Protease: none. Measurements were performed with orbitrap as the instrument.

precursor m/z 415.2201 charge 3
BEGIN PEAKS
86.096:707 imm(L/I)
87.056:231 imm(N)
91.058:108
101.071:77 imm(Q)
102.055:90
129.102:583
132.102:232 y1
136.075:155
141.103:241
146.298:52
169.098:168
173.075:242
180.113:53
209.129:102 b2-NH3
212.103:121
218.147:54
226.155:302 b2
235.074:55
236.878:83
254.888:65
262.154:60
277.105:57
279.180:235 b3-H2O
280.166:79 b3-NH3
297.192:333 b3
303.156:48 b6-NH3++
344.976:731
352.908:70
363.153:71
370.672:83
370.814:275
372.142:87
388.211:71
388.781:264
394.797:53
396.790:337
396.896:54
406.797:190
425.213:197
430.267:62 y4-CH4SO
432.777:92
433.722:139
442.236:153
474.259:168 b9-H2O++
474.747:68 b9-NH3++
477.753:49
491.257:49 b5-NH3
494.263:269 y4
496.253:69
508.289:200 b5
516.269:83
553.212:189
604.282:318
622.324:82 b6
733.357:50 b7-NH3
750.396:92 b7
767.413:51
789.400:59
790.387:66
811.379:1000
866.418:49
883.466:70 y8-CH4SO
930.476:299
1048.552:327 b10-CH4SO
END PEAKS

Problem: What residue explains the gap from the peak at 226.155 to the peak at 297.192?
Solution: That is a gap of 71.037, so it matches alanine (A) (residue mass 71.037).

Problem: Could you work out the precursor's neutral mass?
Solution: First m/z − 1.00728, then × 3: 1242.638 Da.

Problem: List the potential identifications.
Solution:
- KPAPNNQKSM[+15.9949]L, 99%

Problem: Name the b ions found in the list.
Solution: b2, b3, b5, b6 and b7.

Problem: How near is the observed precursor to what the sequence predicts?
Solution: Referenced to the computed m/z of 415.2203, the error is -0.5 ppm.

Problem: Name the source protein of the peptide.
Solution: Neuron navigator 2 (NAV2, Q8IVL1), residues 415 to 425.

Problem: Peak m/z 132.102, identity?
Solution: m/z 132.102 is assigned as y1, that is, the last residue (L), charge 1+.